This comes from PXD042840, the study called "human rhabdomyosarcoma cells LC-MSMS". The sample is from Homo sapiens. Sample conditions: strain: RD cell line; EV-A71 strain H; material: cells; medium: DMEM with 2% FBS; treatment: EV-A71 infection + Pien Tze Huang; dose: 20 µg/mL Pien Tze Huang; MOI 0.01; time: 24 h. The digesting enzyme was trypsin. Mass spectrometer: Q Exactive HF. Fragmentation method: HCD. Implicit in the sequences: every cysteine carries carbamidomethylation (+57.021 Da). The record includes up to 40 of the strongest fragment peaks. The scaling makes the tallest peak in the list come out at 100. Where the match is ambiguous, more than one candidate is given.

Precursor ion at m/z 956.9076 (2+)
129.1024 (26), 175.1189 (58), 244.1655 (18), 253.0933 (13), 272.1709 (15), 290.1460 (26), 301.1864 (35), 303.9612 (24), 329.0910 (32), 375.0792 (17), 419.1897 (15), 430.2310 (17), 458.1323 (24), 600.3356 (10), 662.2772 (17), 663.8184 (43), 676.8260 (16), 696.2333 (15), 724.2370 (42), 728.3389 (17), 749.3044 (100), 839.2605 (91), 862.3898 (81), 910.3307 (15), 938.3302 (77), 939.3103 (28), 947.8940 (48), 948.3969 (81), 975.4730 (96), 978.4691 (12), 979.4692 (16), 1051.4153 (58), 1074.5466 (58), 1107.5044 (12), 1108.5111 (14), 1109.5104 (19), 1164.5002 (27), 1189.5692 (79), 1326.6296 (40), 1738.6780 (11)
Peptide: CGQ[Ammonia-loss]EEHDVLLSNEEDR, probability 75%
Matched peaks:
129.1024 26 ?
175.1189 58 y1+
244.1655 18 ?
253.0933 13 HD internal
272.1709 15 ?
290.1460 26 y2+
301.1864 35 ?
303.9612 24 ?
329.0910 32 b3+
375.0792 17 ?
419.1897 15 y3+
430.2310 17 ?
458.1323 24 b4+
600.3356 10 ?
662.2772 17 y5+
663.8184 43 y11++
676.8260 16 ?
696.2333 15 ?
724.2370 42 b6+
728.3389 17 y12++
749.3044 100 y6+
839.2605 91 b7+
862.3898 81 y7+
910.3307 15 a8+
938.3302 77 b8+
939.3103 28 ?
947.8940 48 parent-H2O++
948.3969 81 parent-NH3++
975.4730 96 y8+
978.4691 12 ?
979.4692 16 ?
1051.4153 58 b9+
1074.5466 58 y9+
1107.5044 12 ?
1108.5111 14 ?
1109.5104 19 ?
1164.5002 27 b10+
1189.5692 79 y10+
1326.6296 40 y11+
1738.6780 11 b15+